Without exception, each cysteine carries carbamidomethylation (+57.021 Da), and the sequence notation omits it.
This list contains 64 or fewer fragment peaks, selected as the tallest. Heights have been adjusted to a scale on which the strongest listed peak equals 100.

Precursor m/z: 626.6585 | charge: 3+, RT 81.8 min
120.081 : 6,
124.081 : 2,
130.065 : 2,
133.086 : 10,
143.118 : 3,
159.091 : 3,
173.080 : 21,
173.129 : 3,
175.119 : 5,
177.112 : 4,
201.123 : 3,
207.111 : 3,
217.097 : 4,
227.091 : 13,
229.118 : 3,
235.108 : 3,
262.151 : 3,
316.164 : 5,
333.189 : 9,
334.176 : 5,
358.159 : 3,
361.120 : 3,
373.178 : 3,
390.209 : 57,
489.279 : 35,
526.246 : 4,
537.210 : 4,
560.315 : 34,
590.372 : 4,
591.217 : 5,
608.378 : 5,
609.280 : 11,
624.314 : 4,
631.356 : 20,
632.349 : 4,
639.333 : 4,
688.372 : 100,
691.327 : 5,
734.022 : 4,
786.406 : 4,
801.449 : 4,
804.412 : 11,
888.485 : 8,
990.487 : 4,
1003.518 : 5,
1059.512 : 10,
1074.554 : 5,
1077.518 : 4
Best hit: FSVVEELADSLGAAVGASR, near certain
Formula: C81H132N22O29
Monoisotopic mass: 1876.9531 Da
Precursor error: +0.3 ppm
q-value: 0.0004
Precursor neutral mass: 1876.954 Da
Peak annotations: 120.08 imm F, 173.13 int SL-CO, 175.12 y1, 201.12 int SL, 207.11 a2, 217.10 b2-H2O, 229.12 int VE, 235.11 b2, 262.15 y2, 316.16 b3-H2O, 333.19 y3, 334.18 b3, 358.16 int VEE, 373.18 y4-NH3, 390.21 y4, 489.28 y5, 560.32 y6, 631.36 y7, 688.37 y8, 691.33 b6, 786.41 b7-H2O, 801.45 y9, 804.41 b7, 888.49 y10, 990.49 b9, 1003.52 y11, 1059.51 b10-H2O, 1074.55 y12, 1077.52 b10

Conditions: Digestion: trypsin. The peptide ions were fragmented by HCD; the mass spectrometer was Q Exactive.